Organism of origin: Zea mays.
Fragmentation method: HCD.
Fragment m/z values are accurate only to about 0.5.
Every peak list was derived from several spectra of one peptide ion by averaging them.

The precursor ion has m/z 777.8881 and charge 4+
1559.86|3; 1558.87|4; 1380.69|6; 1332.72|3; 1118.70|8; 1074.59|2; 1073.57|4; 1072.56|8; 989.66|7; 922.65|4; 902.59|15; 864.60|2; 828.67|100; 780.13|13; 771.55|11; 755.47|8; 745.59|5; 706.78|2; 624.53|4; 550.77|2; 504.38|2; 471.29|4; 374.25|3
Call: FRVTALTLSEM[Oxidation]STPPEFLESTGGLHDTR (90%)
Mods: oxidation on M11
Calculated monoisotopic mass: 3107.5234 Da
Intensity explained: 88%
Bonds covered: 10 of 27
Order taken from the database: F1-T4, A5-L8, S12-T13, P15-E16, F17-L18, E19-T21, G22-R28
Assigned peaks: 374.25 y3-NH3; 504.38 b4; 755.47 y7; 771.55 b7-H2O; 780.13 y14++; 828.67 y15++; 902.59 b8; 922.65 y17++; 989.66 b9; 1072.56 y10; 1073.57 y10 isotope; 1118.70 b10; 1332.72 y12; 1558.87 y14; 1559.86 y14 isotope